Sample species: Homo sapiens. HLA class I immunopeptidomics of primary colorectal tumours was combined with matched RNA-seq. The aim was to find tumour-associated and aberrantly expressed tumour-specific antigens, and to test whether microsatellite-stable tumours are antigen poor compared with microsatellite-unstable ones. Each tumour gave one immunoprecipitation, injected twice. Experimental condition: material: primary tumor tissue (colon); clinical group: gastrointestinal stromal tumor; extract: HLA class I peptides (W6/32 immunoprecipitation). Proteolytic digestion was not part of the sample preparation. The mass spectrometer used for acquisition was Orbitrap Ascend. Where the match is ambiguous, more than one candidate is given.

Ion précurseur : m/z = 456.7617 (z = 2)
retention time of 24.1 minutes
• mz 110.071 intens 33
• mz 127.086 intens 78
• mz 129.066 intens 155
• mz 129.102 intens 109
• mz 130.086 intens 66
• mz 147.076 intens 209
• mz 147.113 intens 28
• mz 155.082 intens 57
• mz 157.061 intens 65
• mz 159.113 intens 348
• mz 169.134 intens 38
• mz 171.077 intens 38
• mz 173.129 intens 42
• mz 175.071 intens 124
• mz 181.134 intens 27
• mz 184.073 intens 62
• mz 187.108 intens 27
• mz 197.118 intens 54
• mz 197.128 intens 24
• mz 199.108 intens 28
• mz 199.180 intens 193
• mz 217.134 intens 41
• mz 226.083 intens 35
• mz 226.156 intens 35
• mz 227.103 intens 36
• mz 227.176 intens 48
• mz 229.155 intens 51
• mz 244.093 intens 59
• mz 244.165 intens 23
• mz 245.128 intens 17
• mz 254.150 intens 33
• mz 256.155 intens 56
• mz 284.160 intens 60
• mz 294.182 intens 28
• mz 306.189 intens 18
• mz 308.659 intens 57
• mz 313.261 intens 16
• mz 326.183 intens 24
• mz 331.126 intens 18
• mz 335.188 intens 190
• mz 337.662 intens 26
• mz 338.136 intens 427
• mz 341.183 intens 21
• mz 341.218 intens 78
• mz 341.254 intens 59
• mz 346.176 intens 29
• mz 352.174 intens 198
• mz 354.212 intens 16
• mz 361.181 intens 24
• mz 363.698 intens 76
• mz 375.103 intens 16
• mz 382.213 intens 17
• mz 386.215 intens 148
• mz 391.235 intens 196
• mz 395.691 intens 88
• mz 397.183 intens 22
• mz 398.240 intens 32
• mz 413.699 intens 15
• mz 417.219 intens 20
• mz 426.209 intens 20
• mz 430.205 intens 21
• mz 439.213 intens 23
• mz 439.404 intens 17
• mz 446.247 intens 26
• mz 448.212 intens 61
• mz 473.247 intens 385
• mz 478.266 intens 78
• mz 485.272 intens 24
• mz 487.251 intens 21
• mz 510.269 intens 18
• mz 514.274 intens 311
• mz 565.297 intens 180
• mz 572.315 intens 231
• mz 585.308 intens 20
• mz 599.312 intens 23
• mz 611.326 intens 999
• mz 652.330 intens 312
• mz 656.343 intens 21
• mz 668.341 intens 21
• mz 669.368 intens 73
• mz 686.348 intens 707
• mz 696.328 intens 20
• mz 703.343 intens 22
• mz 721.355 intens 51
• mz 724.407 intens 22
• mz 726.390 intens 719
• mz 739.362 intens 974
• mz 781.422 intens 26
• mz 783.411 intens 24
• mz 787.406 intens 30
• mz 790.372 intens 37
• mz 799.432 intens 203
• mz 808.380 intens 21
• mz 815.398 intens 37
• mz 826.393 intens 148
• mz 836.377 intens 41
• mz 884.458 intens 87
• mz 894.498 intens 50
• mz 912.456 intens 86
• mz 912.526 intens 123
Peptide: ILSNSGPPK, probability 99%
Elemental formula: C40H69N11O13 | Precursor mass error: +1.3 ppm | Bonds covered: 8 of 8 | Protein match: Protein GREB1 (GREB1, Q4ZG55) | Protein's organism: Homo sapiens | Measured neutral mass: 911.509 Da | Order not fixed by the main ion series: none
Peak labels: 129.10 y(1)-H2O+, 130.09 y(1)-NH3+, 147.11 y(1)+, 199.18 a(2)+, 226.16 y(2)-H2O+, 227.18 b(2)+, 244.17 y(2)+, 341.22 y(3)+, 398.24 y(4)+, 485.27 y(5)+, 599.31 y(6)+, 652.33 b(7)-NH3+, 668.34 y(7)-H2O+, 686.35 y(7)+, 781.42 y(8)-H2O+, 799.43 y(8)+